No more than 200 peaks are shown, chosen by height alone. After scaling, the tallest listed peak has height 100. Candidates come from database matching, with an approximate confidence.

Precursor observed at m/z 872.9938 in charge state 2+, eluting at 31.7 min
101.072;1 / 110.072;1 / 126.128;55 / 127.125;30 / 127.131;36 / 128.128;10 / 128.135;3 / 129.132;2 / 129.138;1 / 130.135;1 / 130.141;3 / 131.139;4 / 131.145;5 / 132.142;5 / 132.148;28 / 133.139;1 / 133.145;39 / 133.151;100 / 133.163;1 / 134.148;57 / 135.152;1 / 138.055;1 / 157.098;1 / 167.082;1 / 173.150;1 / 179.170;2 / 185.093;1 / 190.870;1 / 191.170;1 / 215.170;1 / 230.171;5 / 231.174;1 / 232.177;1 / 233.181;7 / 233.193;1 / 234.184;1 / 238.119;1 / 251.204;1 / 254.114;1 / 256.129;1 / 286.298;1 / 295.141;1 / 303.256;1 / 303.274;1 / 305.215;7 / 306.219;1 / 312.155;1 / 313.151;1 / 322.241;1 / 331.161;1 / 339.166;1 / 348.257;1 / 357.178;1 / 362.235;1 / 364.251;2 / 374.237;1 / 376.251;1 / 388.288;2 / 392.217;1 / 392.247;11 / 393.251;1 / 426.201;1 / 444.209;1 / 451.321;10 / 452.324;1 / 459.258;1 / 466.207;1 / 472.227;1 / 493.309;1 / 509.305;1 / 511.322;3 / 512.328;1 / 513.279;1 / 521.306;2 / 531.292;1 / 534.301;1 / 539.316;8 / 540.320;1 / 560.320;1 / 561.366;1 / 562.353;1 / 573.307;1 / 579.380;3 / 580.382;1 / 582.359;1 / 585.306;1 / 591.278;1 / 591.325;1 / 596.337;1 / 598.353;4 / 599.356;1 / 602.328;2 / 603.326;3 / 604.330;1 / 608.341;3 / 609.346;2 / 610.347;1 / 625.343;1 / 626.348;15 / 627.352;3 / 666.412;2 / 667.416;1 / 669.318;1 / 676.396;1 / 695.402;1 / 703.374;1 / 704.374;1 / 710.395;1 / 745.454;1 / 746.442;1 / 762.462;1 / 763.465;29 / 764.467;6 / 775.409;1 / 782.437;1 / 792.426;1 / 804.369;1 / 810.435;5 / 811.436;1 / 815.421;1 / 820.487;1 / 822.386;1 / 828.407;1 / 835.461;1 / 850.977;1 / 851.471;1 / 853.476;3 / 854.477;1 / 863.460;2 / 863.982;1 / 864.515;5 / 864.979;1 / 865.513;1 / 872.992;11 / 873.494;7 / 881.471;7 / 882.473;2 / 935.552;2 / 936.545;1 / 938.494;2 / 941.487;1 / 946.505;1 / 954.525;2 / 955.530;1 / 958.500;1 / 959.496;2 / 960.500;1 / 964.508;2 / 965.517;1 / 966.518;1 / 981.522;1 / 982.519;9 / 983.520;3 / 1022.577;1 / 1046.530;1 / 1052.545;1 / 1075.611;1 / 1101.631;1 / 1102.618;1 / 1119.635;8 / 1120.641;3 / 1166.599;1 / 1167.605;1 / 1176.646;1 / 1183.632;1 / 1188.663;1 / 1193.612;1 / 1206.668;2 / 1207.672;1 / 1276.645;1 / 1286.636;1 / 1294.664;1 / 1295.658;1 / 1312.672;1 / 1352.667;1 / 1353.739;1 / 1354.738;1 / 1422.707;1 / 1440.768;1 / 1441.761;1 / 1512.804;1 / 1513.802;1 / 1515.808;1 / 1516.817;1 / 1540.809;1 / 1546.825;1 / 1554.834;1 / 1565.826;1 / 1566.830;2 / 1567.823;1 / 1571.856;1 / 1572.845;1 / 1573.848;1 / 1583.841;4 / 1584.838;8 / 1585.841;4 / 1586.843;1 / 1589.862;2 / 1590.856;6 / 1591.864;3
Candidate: (tmtpro)-SFSPSATPSQK(tmtpro)
Confidence: near certain
Modified residues: a TMTpro tag on the N-terminus and a TMTpro tag on K11 | Calculated mass: 1743.9652 Da | Precursor error: +4.5 ppm | Bond coverage: 10 of 10 | From protein: DNA polymerase alpha subunit B (POLA2, Q14181) | Taxon: Homo sapiens | Precursor neutral mass: 1743.973 Da
Identified fragments:
Imm-Q 101.072
reporter 126.128
reporter 127.125
reporter 127.131
reporter 128.128
reporter 128.135
reporter 129.132
reporter 129.138
reporter 130.135
reporter 130.141
reporter 131.139
reporter 131.145
reporter 132.142
reporter 132.148
reporter 133.139
reporter 133.145
reporter 133.151
reporter 134.148
reporter 135.152
internal SP-CO 157.098
internal SP-H2O 167.082
internal SP 185.093
internal PSA-H2O 238.119
internal PSA 256.129
internal PSQ-H2O 295.141
tag ion 305.215
tag ion isotope 306.219
internal PSQ 313.151
internal PSAT 357.178
a1+ 364.251
b1+ 392.247
b1+ isotope 393.251
y1+ 451.321
y1+ isotope 452.324
a2+ 511.322
a2+ isotope 512.328
b2-H2O+ 521.306
b2+ 539.316
b2+ isotope 540.320
y8++ 560.320
y2-H2O+ 561.366
y2-NH3+ 562.353
y2+ 579.380
y2+ isotope 580.382
a3+ 598.353
a3+ isotope 599.356
b3-H2O+ 608.341
b3+ 626.348
b3+ isotope 627.352
y3+ 666.412
y3+ isotope 667.416
y4-H2O+ 745.454
y4-NH3+ 746.442
y4+ 763.465
y4+ isotope 764.467
a5+ 782.437
b5-H2O+ 792.426
b5+ 810.435
b5+ isotope 811.436
a6+ 853.476
a6+ isotope 854.477
b6-H2O+ 863.460
prec-H2O++ 863.982
y5+ 864.515
y5+ isotope 865.513
prec++ 872.992
prec++ isotope 873.494
b6+ 881.471
b6+ isotope 882.473
y6+ 935.552
a7+ 954.525
a7+ isotope 955.530
b7-H2O+ 964.508
b7-H2O+ isotope 965.517
b7-H2O+ 2nd isotope 966.518
b7+ 982.519
b7+ isotope 983.520
y7+ 1022.577
y8-H2O+ 1101.631
y8-NH3+ 1102.618
y8+ 1119.635
y8+ isotope 1120.641
b9+ 1166.599
b9+ isotope 1167.605
y9-H2O+ 1188.663
y9+ 1206.668
y9+ isotope 1207.672
b10-H2O+ 1276.645
b10+ 1294.664
b10+ isotope 1295.658
y10+ 1353.739
y10+ isotope 1354.738

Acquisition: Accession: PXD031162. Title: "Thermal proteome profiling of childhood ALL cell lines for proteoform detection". The sample originates from Homo sapiens. The sample: material: cells; health: childhood B cell precursor acute lymphoblastic leukemia; extract: soluble protein after heat treatment; fraction: 56. The digesting enzyme was trypsin. The measurements used Q Exactive HF as the mass spectrometer and HCD for fragmentation.